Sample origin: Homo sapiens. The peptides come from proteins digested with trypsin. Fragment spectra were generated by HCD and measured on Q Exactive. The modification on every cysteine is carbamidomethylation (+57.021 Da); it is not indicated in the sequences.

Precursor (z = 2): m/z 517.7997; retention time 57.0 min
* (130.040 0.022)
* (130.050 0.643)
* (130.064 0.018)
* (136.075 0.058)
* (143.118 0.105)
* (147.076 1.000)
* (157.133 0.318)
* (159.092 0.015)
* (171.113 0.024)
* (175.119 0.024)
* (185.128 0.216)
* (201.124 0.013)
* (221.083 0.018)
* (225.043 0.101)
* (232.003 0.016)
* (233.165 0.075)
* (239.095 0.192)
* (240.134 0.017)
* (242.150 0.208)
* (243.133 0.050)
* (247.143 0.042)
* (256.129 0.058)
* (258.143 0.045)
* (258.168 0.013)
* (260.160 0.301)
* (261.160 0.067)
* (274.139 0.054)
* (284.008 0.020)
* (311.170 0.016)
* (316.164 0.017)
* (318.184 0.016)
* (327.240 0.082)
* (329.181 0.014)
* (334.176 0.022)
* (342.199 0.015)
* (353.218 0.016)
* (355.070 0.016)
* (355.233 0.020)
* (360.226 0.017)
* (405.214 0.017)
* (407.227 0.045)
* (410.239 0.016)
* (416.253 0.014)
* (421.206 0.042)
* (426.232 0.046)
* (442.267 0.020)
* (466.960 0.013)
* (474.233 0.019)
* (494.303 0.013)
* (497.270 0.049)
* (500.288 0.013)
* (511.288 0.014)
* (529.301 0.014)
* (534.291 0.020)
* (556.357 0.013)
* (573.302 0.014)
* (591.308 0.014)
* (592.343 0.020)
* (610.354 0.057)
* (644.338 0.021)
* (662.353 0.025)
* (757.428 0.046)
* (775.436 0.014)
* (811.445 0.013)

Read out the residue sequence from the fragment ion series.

The precursor appears at m/z 517.7997 with charge 2+; its neutral mass is 1033.585 Da.

y ladder, starting at 19.018 for water plus a proton, read from the C-terminus:
y1 147.076: +128.058 = Q
y2 260.160: +113.084 = L/I
y3 407.227: +147.067 = F
Taking the last y ion from MH+ leaves 627.37 = a stretch that the mass alone does not identify

Stepping through the b ions from the N-terminus, beginning from a proton (1.007):
b2 185.128: +184.121 = possibly A + L/I
b3 242.150: +57.022 = G
b4 355.233: +113.083 = L/I
b5 442.267: +87.034 = S
b6 529.301: +87.034 = S
b8 775.436: +246.135 = possibly F + V
From the last b ion to the whole peptide (MH+ - H2O): 241.15 = possibly L/I + Q

Given the precursor mass, the b ion at 529.301 and the y ion at 407.227 break bonds that are 99.07 apart: V

These singly charged ions give only part of the sequence: <gap 184.121>GLSSVFLQ. Leu and Ile weigh the same, so both are written L.

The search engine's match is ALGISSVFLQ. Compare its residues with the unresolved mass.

- AL: calculated 184.121, observed 184.121
Its calculated mass is 1033.581 Da, and the precursor gives 1033.585.

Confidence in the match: 0.99
Peak annotations:
ion	m/z
y1-NH3	130.050
int LG-CO	143.118
y1	147.076
a2	157.133
int LG	171.113
b2	185.128
int IS	201.124
int FL-CO	233.165
int GIS-H2O	240.134
b3	242.150
y2-NH3	243.133
int VF	247.143
int SSV-H2O	256.129
int GIS	258.143
y2	260.160
int FL	261.160
int SSV	274.139
int SVF-H2O	316.164
a4	327.240
int SVF	334.176
b4	355.233
int VFL	360.226
y3	407.227
int SSVF	421.206
b5	442.267
b6-H2O	511.288
b6	529.301
b7-H2O	610.354
y6-H2O	662.353
b8-H2O	757.428
b8	775.436